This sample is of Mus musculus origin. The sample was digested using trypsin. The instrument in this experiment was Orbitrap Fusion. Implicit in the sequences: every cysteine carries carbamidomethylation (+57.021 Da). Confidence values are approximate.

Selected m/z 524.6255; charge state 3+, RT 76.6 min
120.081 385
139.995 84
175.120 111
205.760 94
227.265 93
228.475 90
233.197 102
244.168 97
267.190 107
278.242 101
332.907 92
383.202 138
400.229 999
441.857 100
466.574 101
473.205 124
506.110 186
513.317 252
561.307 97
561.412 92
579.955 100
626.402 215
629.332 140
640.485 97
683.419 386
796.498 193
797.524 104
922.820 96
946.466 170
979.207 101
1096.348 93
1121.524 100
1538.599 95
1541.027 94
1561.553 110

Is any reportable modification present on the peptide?
Yes, modified as follows: oxidation on M7.

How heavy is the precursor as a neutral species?
Computed: 1570.855 Da. Method: (m/z − 1.00728) × 3.

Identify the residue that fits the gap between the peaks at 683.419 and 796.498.
The spacing of 113.079 matches leucine or isoleucine (L/I), whose residue mass is 113.084.

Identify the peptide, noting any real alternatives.
1. VGFPEVM(+15.99)LGILPGAR (very strong)

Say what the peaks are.
* 400.229 = y4+
* 683.419 = y7+
* 120.081 = immonium F
* 513.317 = y5+
* 626.402 = y6+
* 796.498 = y8+
* 946.466 = b9+
* 629.332 = b6+
* 383.202 = b4-H2O+
* 473.205 = internal PEVM(+15.99)
* 175.120 = y1+

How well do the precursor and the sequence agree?
The calculated m/z equals 524.6253; accordingly, the error equals +0.3 ppm.